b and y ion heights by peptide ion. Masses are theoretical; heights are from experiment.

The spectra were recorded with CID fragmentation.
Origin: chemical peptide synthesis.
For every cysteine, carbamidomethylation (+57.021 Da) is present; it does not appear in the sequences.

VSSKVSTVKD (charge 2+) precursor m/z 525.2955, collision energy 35
187.108 3 b2+
251.155 2 b5++
262.140 21 y2+
275.148 8 y5++
324.682 4 y6++
345.195 1 b7++
361.208 6 y3+
388.729 3 y7++
402.235 7 b4+
432.245 43 y8++
458.777 9 b9++
462.256 13 y4+
475.761 44 y9++
501.303 17 b5+
549.288 17 y5+
588.335 5 b6+
648.356 20 y6+
689.383 17 b7+
776.451 6 y7+
788.451 100 b8+
863.483 19 y8+
916.546 2 b9+
950.515 10 y9+

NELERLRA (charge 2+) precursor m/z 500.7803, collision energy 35
244.093 15 b2+
246.156 4 y2+
258.174 27 y4++
322.696 4 y5++
357.177 9 b3+
359.240 11 y3+
379.238 67 y6++
443.759 8 y7++
456.257 100 b7++
486.219 9 b4+
515.341 7 y4+
642.321 7 b5+
644.384 2 y5+
755.405 5 b6+
757.468 2 y6+
886.510 1 y7+

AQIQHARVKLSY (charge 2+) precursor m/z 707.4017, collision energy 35
200.103 1 b2+
269.113 2 y2+
313.187 5 b3+
382.197 3 y3+
403.225 6 b7++
441.246 2 b4+
452.759 6 b8++
487.283 5 y8++
510.292 10 y4+
516.807 54 b9++
551.312 7 y9++
573.349 100 b10++
578.305 11 b5+
607.854 58 y10++
609.361 6 y5+
616.865 72 b11++
649.342 12 b6+
671.883 11 y11++
765.462 15 y6+
805.443 12 b7+
836.499 24 y7+
904.511 16 b8+
973.558 31 y8+
1032.606 17 b9+
1101.616 13 y9+
1145.690 1 b10+
1214.700 7 y10+